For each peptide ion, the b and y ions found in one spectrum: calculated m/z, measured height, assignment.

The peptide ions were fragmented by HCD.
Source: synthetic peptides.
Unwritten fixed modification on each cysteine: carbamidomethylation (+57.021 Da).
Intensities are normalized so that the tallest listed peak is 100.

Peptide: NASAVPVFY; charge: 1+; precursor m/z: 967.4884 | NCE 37
1. 182.081 | 16 (y1)
2. 186.087 | 100 (b2)
3. 273.119 | 23 (b3)
4. 329.150 | 93 (y2)
5. 344.156 | 23 (b4)
6. 428.218 | 3 (y3)
7. 443.225 | 7 (b5)
8. 525.271 | 12 (y4)
9. 540.278 | 1 (b6)

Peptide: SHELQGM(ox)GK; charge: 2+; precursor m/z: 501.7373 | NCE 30
1. 147.113 | 14 (y1)
2. 204.134 | 13 (y2)
3. 225.098 | 100 (b2)
4. 351.170 | 3 (y3)
5. 354.141 | 31 (b3)
6. 408.191 | 15 (y4)
7. 458.221 | 29 (y8(2+))
8. 467.225 | 8 (b4)
9. 536.250 | 14 (y5)
10. 595.283 | 6 (b5)
11. 649.334 | 25 (y6)
12. 652.305 | 5 (b6)
13. 778.376 | 54 (y7)
14. 799.340 | 5 (b7)

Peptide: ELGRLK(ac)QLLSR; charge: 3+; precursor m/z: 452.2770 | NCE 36
1. 175.119 | 39 (y1)
2. 188.121 | 1 (y3(2+))
3. 243.134 | 1 (b2)
4. 262.151 | 40 (y2)
5. 375.235 | 77 (y3)
6. 488.319 | 72 (y4)
7. 528.338 | 4 (y8(2+))
8. 556.849 | 100 (y9(2+))
9. 613.391 | 20 (y10(2+))
10. 616.378 | 51 (y5)
11. 739.446 | 7 (b6)
12. 786.483 | 11 (y6)
13. 867.505 | 1 (b7)
14. 899.567 | 8 (y7)

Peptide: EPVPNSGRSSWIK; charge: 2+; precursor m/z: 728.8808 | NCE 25
1. 147.113 | 20 (y1)
2. 227.103 | 5 (b2)
3. 260.197 | 10 (y2)
4. 326.171 | 10 (b3)
5. 566.299 | 100 (y10(2+))
6. 615.833 | 15 (y11(2+))
7. 655.828 | 5 (b12(2+))
8. 664.359 | 40 (y12(2+))
9. 1131.591 | 80 (y10)
10. 1310.649 | 10 (b12)

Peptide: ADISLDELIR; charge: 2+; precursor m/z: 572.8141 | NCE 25
1. 175.119 | 7 (y1)
2. 187.071 | 10 (b2)
3. 288.203 | 6 (y2)
4. 300.155 | 15 (b3)
5. 379.724 | 2 (y6(2+))
6. 387.187 | 15 (b4)
7. 401.287 | 5 (y3)
8. 423.240 | 2 (y7(2+))
9. 479.782 | 25 (y8(2+))
10. 500.271 | 4 (b5)
11. 530.330 | 11 (y4)
12. 615.298 | 2 (b6)
13. 645.357 | 53 (y5)
14. 744.341 | 2 (b7)
15. 758.441 | 43 (y6)
16. 845.473 | 100 (y7)
17. 857.425 | 2 (b8)
18. 958.557 | 13 (y8)
19. 1073.584 | 2 (y9)

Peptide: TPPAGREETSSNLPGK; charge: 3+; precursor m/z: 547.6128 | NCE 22
1. 199.108 | 17 (b2)
2. 301.187 | 2 (y3)
3. 637.820 | 1 (y12(2+))
4. 673.339 | 3 (y13(2+))
5. 721.865 | 100 (y14(2+))

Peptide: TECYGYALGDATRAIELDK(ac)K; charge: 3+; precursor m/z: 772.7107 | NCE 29
1. 147.113 | 7 (y1)
2. 231.098 | 34 (b2)
3. 317.218 | 54 (y2)
4. 391.128 | 26 (b3)
5. 432.245 | 10 (y3)
6. 545.329 | 10 (y4)
7. 554.192 | 1 (b4)
8. 593.843 | 11 (y10(2+))
9. 611.213 | 1 (b5)
10. 651.357 | 3 (y11(2+))
11. 674.372 | 9 (y5)
12. 679.867 | 31 (y12(2+))
13. 736.409 | 29 (y13(2+))
14. 771.928 | 54 (y14(2+))
15. 787.456 | 1 (y6)
16. 853.460 | 30 (y15(2+))
17. 881.970 | 100 (y16(2+))
18. 963.502 | 54 (y17(2+))
19. 1014.594 | 1 (y8)
20. 1043.517 | 56 (y18(2+))
21. 1108.039 | 2 (y19(2+))
22. 1186.679 | 4 (y10)
23. 1301.706 | 2 (y11)
24. 1358.727 | 8 (y12)
25. 1471.812 | 3 (y13)

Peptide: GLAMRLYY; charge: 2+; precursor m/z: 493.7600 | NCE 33
1. 171.113 | 19 (b2)
2. 182.081 | 40 (y1)
3. 242.150 | 5 (b3)
4. 345.145 | 7 (y2)
5. 529.292 | 10 (b5)
6. 642.376 | 38 (b6)
7. 745.370 | 27 (y5)
8. 805.439 | 23 (b7)
9. 816.407 | 100 (y6)

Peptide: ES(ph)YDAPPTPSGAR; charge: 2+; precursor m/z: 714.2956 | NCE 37
1. 175.119 | 6 (y1)
2. 297.048 | 2 (b2)
3. 303.178 | 2 (y3)
4. 343.185 | 6 (y7(2+))
5. 390.210 | 2 (y4)
6. 391.711 | 30 (y8(2+))
7. 427.230 | 2 (y9(2+))
8. 487.262 | 28 (y5)
9. 575.138 | 1 (b4)
10. 588.310 | 6 (y6)
11. 685.363 | 43 (y7)
12. 782.416 | 100 (y8)
13. 853.453 | 19 (y9)
14. 968.480 | 8 (y10)
15. 1131.543 | 1 (y11)

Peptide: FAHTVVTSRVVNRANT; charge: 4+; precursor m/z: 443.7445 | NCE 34
1. 120.066 | 10 (y1)
2. 219.113 | 1 (b2)
3. 229.113 | 3 (b4(2+))
4. 234.108 | 2 (y2)
5. 278.648 | 1 (b5(2+))
6. 356.172 | 23 (b3)
7. 457.219 | 17 (b4)
8. 461.247 | 2 (y4)
9. 472.935 | 4 (y13(3+))
10. 500.272 | 15 (b9(2+))
11. 508.783 | 38 (y9(2+))
12. 518.622 | 6 (y14(3+))
13. 542.301 | 3 (y15(3+))
14. 549.806 | 6 (b10(2+))
15. 556.288 | 10 (b5)
16. 559.307 | 100 (y10(2+))
17. 575.290 | 4 (y5)
18. 599.341 | 2 (b11(2+))
19. 608.841 | 45 (y11(2+))
20. 655.356 | 2 (b6)
21. 658.376 | 15 (y12(2+))
22. 674.358 | 5 (y6)
23. 708.900 | 23 (y13(2+))
24. 773.426 | 5 (y7)
25. 999.537 | 2 (b9)

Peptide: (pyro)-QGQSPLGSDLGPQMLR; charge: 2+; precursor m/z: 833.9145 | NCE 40
1. 169.061 | 13 (b2)
2. 175.119 | 100 (y1)
3. 288.203 | 29 (y2)
4. 297.119 | 41 (b3)
5. 384.151 | 46 (b4)
6. 419.243 | 10 (y3)
7. 481.204 | 13 (b5)
8. 594.288 | 12 (b6)
9. 644.355 | 26 (y5)
10. 701.376 | 54 (y6)
11. 814.460 | 65 (y7)
12. 929.487 | 22 (y8)
13. 1016.519 | 21 (y9)
14. 1073.541 | 62 (y10)
15. 1186.625 | 13 (y11)
16. 1283.678 | 12 (y12)

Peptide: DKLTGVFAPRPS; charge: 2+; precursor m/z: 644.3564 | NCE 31
1. 244.129 | 38 (b2)
2. 357.213 | 34 (b3)
3. 456.257 | 24 (y4)
4. 458.261 | 16 (b4)
5. 515.282 | 4 (b5)
6. 527.294 | 24 (y5)
7. 586.843 | 8 (y11(2+))
8. 614.351 | 11 (b6)
9. 674.362 | 57 (y6)
10. 761.419 | 5 (b7)
11. 773.430 | 16 (y7)
12. 830.452 | 67 (y8)
13. 832.456 | 8 (b8)
14. 931.500 | 100 (y9)
15. 1044.584 | 41 (y10)